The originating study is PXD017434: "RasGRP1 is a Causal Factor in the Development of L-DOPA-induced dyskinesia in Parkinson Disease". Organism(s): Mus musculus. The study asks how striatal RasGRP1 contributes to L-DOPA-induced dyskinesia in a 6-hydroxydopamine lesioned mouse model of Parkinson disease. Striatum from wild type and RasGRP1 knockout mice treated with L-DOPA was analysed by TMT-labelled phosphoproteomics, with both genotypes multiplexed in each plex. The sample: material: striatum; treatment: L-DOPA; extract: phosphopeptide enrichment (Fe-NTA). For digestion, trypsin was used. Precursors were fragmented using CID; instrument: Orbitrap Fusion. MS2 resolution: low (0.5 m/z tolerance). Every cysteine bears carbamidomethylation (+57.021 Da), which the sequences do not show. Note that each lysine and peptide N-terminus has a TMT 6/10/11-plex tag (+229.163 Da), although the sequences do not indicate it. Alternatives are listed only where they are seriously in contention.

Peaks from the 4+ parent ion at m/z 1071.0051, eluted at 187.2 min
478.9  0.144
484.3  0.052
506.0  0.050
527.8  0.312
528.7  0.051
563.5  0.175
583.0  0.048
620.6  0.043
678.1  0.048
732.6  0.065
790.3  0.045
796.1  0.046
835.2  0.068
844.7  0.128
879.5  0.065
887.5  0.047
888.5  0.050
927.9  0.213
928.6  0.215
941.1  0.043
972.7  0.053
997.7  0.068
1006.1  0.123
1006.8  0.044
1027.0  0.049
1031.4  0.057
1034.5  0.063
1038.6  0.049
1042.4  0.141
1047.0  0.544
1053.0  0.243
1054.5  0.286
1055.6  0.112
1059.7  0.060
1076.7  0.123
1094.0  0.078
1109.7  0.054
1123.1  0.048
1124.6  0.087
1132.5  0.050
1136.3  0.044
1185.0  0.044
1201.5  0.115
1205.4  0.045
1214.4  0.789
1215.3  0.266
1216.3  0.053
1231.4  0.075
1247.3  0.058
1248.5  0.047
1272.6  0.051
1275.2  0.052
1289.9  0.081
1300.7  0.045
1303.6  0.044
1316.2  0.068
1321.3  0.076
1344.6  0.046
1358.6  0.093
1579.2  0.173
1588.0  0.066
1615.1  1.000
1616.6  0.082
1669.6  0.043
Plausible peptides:
- ELNSEVASETESTVDSEFSRPQFEDLAPS(+79.97)PTSEK, probability 75%
- ELNSEVASETESTVDSEFSRPQFEDLAPSPTS(+79.97)EK, probability 10%
Protein: Dystrobrevin alpha (Dtna, Q9D2N4)
Location: 638-671
Organism: Mus musculus
Precursor neutral mass: 4279.991 Da
Fragment annotation, taking the likeliest candidate:
b20++ 1214.4
precursor-H3PO4++++ 1047.0
y7++ 527.8
y7+ 1054.5
y14++ 927.9
y8++ 563.5
b26++ 1579.2
y7-H3PO4++ 478.9
b8-NH3+ or y26-H3PO4+++ 1042.4
y15++ 1006.1
y7+ M+1 1055.6
y19++ 1231.4
b8+ 1059.7
b10-NH3+ 1272.6
y17++ 1123.1
y5+ 790.3
b19++ 1136.3